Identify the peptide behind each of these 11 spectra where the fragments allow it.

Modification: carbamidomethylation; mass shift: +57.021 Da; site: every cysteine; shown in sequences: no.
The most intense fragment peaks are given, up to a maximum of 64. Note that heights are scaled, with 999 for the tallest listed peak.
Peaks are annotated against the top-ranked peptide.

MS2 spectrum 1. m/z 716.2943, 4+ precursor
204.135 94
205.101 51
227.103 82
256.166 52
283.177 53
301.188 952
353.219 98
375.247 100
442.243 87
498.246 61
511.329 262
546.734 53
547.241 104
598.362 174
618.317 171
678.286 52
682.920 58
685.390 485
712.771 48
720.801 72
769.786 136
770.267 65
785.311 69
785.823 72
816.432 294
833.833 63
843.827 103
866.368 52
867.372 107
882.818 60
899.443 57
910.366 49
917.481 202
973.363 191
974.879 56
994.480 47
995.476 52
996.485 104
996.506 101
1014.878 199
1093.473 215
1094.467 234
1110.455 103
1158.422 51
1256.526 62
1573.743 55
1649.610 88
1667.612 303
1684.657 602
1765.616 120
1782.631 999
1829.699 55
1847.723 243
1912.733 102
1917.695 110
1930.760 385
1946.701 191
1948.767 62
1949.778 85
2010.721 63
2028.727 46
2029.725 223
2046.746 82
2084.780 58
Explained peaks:
204.135 → y(2)
301.188 → y(3)
511.329 → y(5)
256.166 → y(5)^2
598.362 → y(6)
685.390 → y(7)
816.432 → y(8)
917.481 → y(9)
442.243 → b(4)
712.771 → b(12)^2
769.786 → b(13)^2
1667.612 → b(14)
1782.631 → b(15)
973.363 → b(16)^2
2046.746 → b(17)
682.920 → b(17)^3
283.177 → y(3)-H2O
720.801 → b(13)-H3PO4^2
1649.610 → b(14)-H2O
785.311 → b(14)-H3PO4^2
1684.657 → b(15)-H3PO4
1765.616 → b(15)-NH3
882.818 → b(15)-H2O^2
1847.723 → b(16)-H3PO4
1948.767 → b(17)-H3PO4
2028.727 → b(17)-H2O
2029.725 → b(17)-NH3
974.879 → b(17)-H3PO4^2
1014.878 → b(17)-H2O^2
1949.778 → b(17)-H3PO4 M+1
Top candidate: GRLDS[+79.9663]SEMDHSENEDYTMSSPLPGK [45%]; else GRLDSS[+79.9663]EMDHSENEDYTMSSPLPGK [35%]; else GRLDSSEMDHS[+79.9663]ENEDYTMSSPLPGK [15%]
Precursor neutral mass: 2861.148 Da

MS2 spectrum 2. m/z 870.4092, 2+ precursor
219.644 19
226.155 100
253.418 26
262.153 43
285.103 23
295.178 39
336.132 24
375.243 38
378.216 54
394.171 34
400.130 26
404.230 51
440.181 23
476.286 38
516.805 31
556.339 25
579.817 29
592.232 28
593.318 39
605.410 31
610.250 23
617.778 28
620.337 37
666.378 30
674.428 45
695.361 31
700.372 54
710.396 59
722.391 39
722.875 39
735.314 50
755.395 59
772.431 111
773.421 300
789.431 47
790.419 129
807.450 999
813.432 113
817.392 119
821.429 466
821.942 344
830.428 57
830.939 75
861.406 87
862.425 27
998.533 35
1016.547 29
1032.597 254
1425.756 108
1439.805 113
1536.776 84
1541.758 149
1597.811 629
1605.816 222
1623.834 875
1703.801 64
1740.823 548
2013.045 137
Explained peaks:
262.153 → y(2)
375.243 → y(3)
476.286 → y(4)
710.396 → y(6)
807.450 → y(7)
1032.597 → y(9)
516.805 → y(9)^2
1541.758 → y(14)
440.181 → b(5)
789.431 → y(7)-H2O
790.419 → y(7)-NH3
722.391 → y(14)-H3PO4^2
610.250 → b(7)-H3PO4
821.429 → p-H3PO4^2
861.406 → p-H2O^2
Top candidate: [-17.0265]-QSPGSTS[+79.9663]PKPPHTLSR [70%]; else [-17.0265]-QSPGST[+79.9663]SPKPPHTLSR [20%]
Precursor neutral mass: 1738.804 Da

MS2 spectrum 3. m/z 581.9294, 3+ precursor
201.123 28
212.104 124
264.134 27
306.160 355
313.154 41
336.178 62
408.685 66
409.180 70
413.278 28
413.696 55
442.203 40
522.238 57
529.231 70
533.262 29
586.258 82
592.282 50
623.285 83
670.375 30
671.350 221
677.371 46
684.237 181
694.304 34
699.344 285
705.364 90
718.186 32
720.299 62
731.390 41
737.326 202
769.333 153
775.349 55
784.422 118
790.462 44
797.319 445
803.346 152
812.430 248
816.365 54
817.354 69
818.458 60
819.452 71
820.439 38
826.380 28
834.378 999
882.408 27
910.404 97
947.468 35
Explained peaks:
306.160 → y(2)
522.238 → y(4)
623.285 → y(5)
737.326 → y(6)
834.378 → y(7)
947.468 → y(8)
684.237 → b(6)
797.319 → b(7)
910.404 → b(8)
720.299 → y(6)-NH3
816.365 → y(7)-H2O
817.354 → y(7)-NH3
408.685 → y(7)-H2O^2
409.180 → y(7)-NH3^2
442.203 → b(4)-H3PO4
529.231 → b(5)-H3PO4
586.258 → b(6)-H3PO4
699.344 → b(7)-H3PO4
812.430 → b(8)-H3PO4
882.408 → a(8)
212.104 → internal-PN
Top candidate: RSES[+79.9663]SGILPNTTDMR [50%]; else RS[+79.9663]ESSGILPNTTDMR [30%]; else RSESS[+79.9663]GILPNTTDMR [20%]
Precursor neutral mass: 1742.766 Da

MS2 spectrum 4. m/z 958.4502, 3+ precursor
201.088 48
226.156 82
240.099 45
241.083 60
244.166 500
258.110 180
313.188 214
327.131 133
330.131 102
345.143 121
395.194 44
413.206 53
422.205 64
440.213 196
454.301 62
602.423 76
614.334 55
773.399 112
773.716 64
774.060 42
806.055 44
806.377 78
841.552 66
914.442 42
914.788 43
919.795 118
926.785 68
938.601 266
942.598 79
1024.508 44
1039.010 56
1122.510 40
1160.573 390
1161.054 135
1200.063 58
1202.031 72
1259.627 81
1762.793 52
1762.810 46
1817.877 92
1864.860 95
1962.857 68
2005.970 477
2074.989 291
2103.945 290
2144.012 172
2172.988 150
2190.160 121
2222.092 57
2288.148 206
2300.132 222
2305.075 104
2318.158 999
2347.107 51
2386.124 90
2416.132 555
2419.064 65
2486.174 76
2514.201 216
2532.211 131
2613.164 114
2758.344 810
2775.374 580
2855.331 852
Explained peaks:
244.166 → y(2)
454.301 → y(4)
614.334 → y(5)
2103.945 → y(18)
2416.132 → y(21)
258.110 → b(2)
345.143 → b(3)
226.156 → y(2)-H2O
2005.970 → y(18)-H3PO4
2318.158 → y(21)-H3PO4
1200.063 → y(21)-NH3^2
1259.627 → y(23)-H3PO4^2
240.099 → b(2)-H2O
241.083 → b(2)-NH3
327.131 → b(3)-H2O
440.213 → b(4)-H2O
2532.211 → b(23)-H3PO4
2613.164 → b(23)-NH3
313.188 → internal-PSK
Top candidate: QESIPSKPSQDRPPSSS[+79.9663]LEECPIPK [30%]; else QESIPSKPSQDRPPSS[+79.9663]SLEECPIPK [25%]; else QESIPSKPS[+79.9663]QDRPPSSSLEECPIPK [20%]; else QESIPSKPSQDRPPS[+79.9663]SSLEECPIPK [20%]
Precursor neutral mass: 2872.329 Da

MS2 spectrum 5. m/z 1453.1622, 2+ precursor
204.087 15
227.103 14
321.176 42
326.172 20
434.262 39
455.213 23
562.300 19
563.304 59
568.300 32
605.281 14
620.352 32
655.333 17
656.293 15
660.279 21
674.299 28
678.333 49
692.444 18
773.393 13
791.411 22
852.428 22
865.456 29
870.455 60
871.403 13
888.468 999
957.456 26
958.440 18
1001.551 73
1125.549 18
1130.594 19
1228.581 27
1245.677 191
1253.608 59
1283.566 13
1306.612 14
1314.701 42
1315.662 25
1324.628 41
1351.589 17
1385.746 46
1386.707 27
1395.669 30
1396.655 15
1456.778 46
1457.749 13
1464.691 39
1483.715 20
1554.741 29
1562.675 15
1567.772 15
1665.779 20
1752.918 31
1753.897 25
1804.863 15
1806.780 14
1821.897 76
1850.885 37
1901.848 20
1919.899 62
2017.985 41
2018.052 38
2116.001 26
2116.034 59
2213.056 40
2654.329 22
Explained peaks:
321.176 → y(3)
434.262 → y(4)
563.304 → y(5)
678.333 → y(6)
791.411 → y(7)
888.468 → y(8)
1001.551 → y(9)
1245.677 → y(11)
1483.715 → y(13)
1554.741 → y(14)
1850.885 → y(17)
605.281 → b(6)
1351.589 → b(13)
773.393 → y(7)-H2O
870.455 → y(8)-H2O
1130.594 → y(10)-H2O
1314.701 → y(12)-H3PO4
1385.746 → y(13)-H3PO4
1456.778 → y(14)-H3PO4
1665.779 → y(15)-NH3
1752.918 → y(17)-H3PO4
2116.034 → y(20)-H3PO4
674.299 → b(7)-H2O
957.456 → b(10)-H3PO4
1125.549 → b(12)-H3PO4
1253.608 → b(13)-H3PO4
1324.628 → b(14)-H3PO4
1395.669 → b(15)-H3PO4
1562.675 → b(16)-H3PO4
1806.780 → b(18)-H3PO4
1919.899 → b(19)-H3PO4
326.172 → internal-PLD
455.213 → internal-PLDE
568.300 → internal-PLDEL
655.333 → internal-PLDELS
660.279 → internal-PVS[+79.9663]PAQ
Top candidate: VSTTTDSPVS[+79.9663]PAQAAS[+79.9663]PFIPLDELSSK [90%]; else VSTTTDS[+79.9663]PVSPAQAAS[+79.9663]PFIPLDELSSK [5%]
Precursor neutral mass: 2904.310 Da

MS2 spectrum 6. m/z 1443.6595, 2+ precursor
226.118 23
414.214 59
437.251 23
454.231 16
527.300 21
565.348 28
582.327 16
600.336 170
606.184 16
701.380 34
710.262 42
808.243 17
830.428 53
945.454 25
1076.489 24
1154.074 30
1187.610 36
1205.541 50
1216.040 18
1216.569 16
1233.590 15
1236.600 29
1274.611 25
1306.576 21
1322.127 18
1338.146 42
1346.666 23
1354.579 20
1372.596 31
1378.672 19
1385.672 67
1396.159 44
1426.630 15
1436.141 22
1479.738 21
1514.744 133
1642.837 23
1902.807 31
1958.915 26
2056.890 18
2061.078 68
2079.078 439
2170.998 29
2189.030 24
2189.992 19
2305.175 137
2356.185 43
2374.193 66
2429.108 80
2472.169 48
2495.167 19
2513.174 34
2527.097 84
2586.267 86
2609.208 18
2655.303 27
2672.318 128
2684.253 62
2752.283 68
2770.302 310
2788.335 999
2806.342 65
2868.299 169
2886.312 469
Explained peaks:
600.336 → y(5)
701.380 → y(6)
830.428 → y(7)
945.454 → y(8)
1076.489 → y(9)
1205.541 → y(10)
1514.744 → y(13)
1642.837 → y(14)
2079.078 → y(18)
2305.175 → y(20)
2472.169 → y(21)
1236.600 → y(21)^2
2684.253 → y(23)
808.243 → b(7)
1372.596 → b(12)
2056.890 → b(18)
582.327 → y(5)-H2O
2061.078 → y(18)-H2O
2374.193 → y(21)-H3PO4
1187.610 → y(21)-H3PO4^2
2586.267 → y(23)-H3PO4
710.262 → b(7)-H3PO4
1274.611 → b(12)-H3PO4
1354.579 → b(12)-H2O
1958.915 → b(18)-H3PO4
2189.030 → b(20)-H3PO4
2513.174 → b(23)-H3PO4
2886.312 → p
437.251 → internal-PPNK
454.231 → internal-PQVE
565.348 → internal-PPNKK
606.184 → internal-PDS[+79.9663]PE
Top candidate: DSPDS[+79.9663]PEPPNKKPLVEMDETPQVEK [99%]
Precursor neutral mass: 2885.304 Da

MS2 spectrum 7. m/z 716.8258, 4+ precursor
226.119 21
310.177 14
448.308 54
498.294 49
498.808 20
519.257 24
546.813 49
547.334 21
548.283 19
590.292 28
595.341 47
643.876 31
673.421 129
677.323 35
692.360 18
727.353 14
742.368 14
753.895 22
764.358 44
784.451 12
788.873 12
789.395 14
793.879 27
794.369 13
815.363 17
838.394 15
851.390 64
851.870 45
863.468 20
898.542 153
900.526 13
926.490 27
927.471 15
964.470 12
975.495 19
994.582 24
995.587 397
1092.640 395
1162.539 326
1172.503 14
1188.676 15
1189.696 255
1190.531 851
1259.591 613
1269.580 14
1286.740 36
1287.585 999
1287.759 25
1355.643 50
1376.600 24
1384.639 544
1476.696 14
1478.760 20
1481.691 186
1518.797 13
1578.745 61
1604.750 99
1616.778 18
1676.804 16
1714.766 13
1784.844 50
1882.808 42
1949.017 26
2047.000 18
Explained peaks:
519.257 → y(4)
590.292 → y(5)
677.323 → y(6)
764.358 → y(7)
851.390 → y(8)
964.470 → y(9)
851.870 → b(14)^2
1604.750 → b(14)-H3PO4
1882.808 → b(16)-H2O
Top candidate: LREQGTESRSS[+79.9663]T[+79.9663]PLPTISSSAENTR [20%]; else LREQGTESRS[+79.9663]ST[+79.9663]PLPTISSSAENTR [15%]; else LREQGT[+79.9663]ESRSST[+79.9663]PLPTISSSAENTR [15%]; else LREQGTES[+79.9663]RSST[+79.9663]PLPTISSSAENTR [10%]
Precursor neutral mass: 2863.274 Da

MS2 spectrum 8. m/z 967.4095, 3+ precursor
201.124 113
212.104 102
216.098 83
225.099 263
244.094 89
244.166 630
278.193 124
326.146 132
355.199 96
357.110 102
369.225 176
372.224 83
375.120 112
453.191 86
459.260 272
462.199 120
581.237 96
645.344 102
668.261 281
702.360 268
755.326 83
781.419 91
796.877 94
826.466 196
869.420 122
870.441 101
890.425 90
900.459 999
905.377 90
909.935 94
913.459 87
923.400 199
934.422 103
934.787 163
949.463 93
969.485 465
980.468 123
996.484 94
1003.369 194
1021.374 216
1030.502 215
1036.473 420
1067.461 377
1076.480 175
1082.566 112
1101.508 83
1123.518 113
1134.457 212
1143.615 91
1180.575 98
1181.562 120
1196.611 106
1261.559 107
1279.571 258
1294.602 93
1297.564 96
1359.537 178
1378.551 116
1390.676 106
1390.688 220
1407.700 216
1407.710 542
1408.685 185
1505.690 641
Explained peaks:
244.166 → y(2)
372.224 → y(3)
459.260 → y(4)
645.344 → y(5)
702.360 → y(6)
900.459 → y(8)
1067.461 → y(9)
1294.602 → y(11)
1505.690 → y(13)
796.877 → y(14)^2
225.099 → b(2)
1021.374 → b(10)
1134.457 → b(11)
355.199 → y(3)-NH3
969.485 → y(9)-H3PO4
1082.566 → y(10)-H3PO4
1196.611 → y(11)-H3PO4
1407.700 → y(13)-H3PO4
1181.562 → y(23)-H3PO4^2
581.237 → b(6)-H2O
668.261 → b(7)-H3PO4
923.400 → b(10)-H3PO4
1003.369 → b(10)-H2O
462.199 → b(10)-H3PO4^2
1036.473 → b(11)-H3PO4
1123.518 → b(12)-H3PO4
1297.564 → b(14)-H3PO4
201.124 → internal-LS
212.104 → internal-PN
216.098 → internal-SQ
326.146 → internal-PNN
Top candidate: SHSESAS[+79.9663]PSALSSSPNNLS[+79.9663]PTGWSQPK [65%]; else SHSES[+79.9663]ASPSALSSSPNNLS[+79.9663]PTGWSQPK [15%]; else SHS[+79.9663]ESASPSALSSSPNNLS[+79.9663]PTGWSQPK [15%]
Precursor neutral mass: 2899.207 Da

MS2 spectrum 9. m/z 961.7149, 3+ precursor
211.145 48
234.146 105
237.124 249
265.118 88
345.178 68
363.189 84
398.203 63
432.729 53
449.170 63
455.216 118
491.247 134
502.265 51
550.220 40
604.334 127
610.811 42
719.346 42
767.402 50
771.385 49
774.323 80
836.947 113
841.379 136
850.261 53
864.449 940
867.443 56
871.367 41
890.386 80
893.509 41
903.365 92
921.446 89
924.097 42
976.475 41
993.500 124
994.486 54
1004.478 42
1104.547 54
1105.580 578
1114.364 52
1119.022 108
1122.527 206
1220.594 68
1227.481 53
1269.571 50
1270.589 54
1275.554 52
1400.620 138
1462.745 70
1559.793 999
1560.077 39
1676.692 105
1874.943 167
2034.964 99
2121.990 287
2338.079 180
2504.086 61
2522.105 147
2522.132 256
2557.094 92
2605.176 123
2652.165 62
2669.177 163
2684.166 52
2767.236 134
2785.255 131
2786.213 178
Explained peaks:
234.146 → y(2)
363.189 → y(3)
491.247 → y(4)
604.334 → y(5)
767.402 → y(6)
864.449 → y(7)
432.729 → y(7)^2
993.500 → y(8)
1122.527 → y(9)
1269.571 → y(10)
211.145 → b(2)
719.346 → b(6)
921.446 → b(8)
345.178 → y(3)-H2O
237.124 → y(4)-H2O^2
976.475 → y(8)-NH3
1004.478 → b(9)-H3PO4
502.265 → internal-PYLQ
Top candidate: LPQQDHTTT[+79.9663]TDS[+79.9663]EM[+15.9949]EEPYLQESK [35%]; else LPQQDHTTTT[+79.9663]DS[+79.9663]EM[+15.9949]EEPYLQESK [30%]; else LPQQDHTTT[+79.9663]T[+79.9663]DSEM[+15.9949]EEPYLQESK [20%]
Precursor neutral mass: 2882.123 Da

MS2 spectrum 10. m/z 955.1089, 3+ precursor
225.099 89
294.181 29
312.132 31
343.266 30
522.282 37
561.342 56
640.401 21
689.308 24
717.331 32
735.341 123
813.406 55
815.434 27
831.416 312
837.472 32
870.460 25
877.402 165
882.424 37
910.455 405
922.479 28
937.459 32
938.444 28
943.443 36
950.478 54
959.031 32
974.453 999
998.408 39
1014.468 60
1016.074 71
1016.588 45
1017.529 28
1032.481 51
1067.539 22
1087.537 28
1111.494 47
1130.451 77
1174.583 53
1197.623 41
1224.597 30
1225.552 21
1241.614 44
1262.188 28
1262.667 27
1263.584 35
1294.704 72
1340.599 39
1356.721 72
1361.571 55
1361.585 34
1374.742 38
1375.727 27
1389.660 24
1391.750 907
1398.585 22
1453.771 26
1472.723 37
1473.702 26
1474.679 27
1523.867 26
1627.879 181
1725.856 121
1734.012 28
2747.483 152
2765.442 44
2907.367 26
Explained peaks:
877.402 → y(7)
974.453 → y(8)
1087.537 → y(9)
1174.583 → y(10)
1389.660 → y(12)
1361.571 → b(12)
1474.679 → b(13)
813.406 → y(7)-CH4SO
910.455 → y(8)-CH4SO
950.478 → b(9)-H3PO4
Top candidate: LSYPPHSVS[+79.9663]PTDINTSLPPM[+15.9949]SSFHR [60%]; else LS[+79.9663]YPPHSVSPTDINTSLPPM[+15.9949]SSFHR [15%]; else LSYPPHS[+79.9663]VSPTDINTSLPPM[+15.9949]SSFHR [10%]
Precursor neutral mass: 2862.305 Da

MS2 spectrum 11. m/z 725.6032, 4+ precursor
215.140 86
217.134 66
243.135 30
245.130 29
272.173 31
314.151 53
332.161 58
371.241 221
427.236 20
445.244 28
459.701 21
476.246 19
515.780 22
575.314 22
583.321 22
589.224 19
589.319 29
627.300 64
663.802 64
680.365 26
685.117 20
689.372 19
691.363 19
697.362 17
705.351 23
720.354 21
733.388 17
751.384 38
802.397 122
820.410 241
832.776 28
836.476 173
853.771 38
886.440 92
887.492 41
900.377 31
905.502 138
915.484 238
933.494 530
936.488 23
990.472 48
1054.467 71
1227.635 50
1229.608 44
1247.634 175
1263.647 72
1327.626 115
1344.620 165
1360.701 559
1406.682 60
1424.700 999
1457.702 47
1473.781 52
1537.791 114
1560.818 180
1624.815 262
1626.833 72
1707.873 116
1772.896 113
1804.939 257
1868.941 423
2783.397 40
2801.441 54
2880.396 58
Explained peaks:
272.173 → y(2)
371.241 → y(3)
583.321 → y(5)
836.476 → y(7)
1424.700 → y(12)
1537.791 → y(13)
1624.815 → y(14)
886.440 → y(15)^2
1868.941 → y(16)
243.135 → b(2)
751.384 → b(6)
459.701 → b(7)^2
1263.647 → y(11)-CH4SO
1360.701 → y(12)-CH4SO
1406.682 → y(12)-H2O
1473.781 → y(13)-CH4SO
1560.818 → y(14)-CH4SO
1804.939 → y(16)-CH4SO
820.410 → b(7)-H3PO4
900.377 → b(7)-H2O
933.494 → b(8)-H3PO4
515.780 → b(9)-H3PO4^2
1344.620 → b(11)-H2O
1457.702 → b(12)-H2O
689.372 → b(12)-H3PO4^2
215.140 → a(2)
217.134 → internal-PF-CO
245.130 → internal-PF
314.151 → internal-PFS-H2O
332.161 → internal-PFS
445.244 → internal-LPFS
Top candidate: ELTNRHS[+79.9663]LPFSLPSQM[+15.9949]EPRPDVPR [95%]
Precursor neutral mass: 2898.384 Da

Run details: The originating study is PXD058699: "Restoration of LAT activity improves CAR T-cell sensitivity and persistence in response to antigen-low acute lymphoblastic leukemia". The analysed material came from Homo sapiens. Proteins were proteolysed with trypsin. For these measurements the instrument was Q Exactive HF-X. Fragment m/z values are singly charged equivalents where a charge could be assigned, and as recorded otherwise.